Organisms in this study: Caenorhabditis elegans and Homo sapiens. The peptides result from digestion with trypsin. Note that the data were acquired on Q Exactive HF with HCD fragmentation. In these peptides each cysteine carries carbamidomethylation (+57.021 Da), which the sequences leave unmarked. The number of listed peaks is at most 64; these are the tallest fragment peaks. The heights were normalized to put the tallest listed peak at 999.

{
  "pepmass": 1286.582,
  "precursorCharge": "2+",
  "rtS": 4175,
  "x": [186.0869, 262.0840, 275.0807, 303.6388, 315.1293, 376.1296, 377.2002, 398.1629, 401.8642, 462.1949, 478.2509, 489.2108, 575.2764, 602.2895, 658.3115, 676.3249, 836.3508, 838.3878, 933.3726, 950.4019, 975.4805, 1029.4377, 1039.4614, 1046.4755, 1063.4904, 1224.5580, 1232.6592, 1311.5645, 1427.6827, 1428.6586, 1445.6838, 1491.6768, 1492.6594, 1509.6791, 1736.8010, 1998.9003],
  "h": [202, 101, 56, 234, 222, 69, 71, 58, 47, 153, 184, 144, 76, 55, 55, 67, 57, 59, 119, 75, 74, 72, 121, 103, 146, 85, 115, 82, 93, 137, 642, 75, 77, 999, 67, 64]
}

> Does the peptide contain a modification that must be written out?
Yes, specifically oxidation on M18.

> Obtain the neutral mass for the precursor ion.
Neutral mass = 2 × (m/z − 1.00728) = 2571.149 Da.

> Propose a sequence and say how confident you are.
  NAEFLTCNIPTSNASNNM[Oxidation]VTTEK: confident

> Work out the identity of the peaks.
b2 186.0869
int TC 262.0840
int CN 275.0807
b3 315.1293
y3 377.2002
b4 462.1949
y4 478.2509
int LTCN 489.2108
b5 575.2764
b6-H2O 658.3115
b6 676.3249
b7 836.3508
y7 838.3878
b8-NH3 933.3726
b8 950.4019
y9 1039.4614
b9-NH3 1046.4755
b9 1063.4904
y11 1224.5580
y12 1311.5645
y14-CH4SO 1445.6838
y14-H2O 1491.6768
y14-NH3 1492.6594
y14 1509.6791
y16 1736.8010

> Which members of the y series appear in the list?
y3, y4, y7, y9, y11, y12, y14 and y16.

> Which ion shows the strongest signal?
m/z 1509.6791 is labelled y14, which refers to the last 14 residues (PTSNASNNMVTTEK), charge 1+.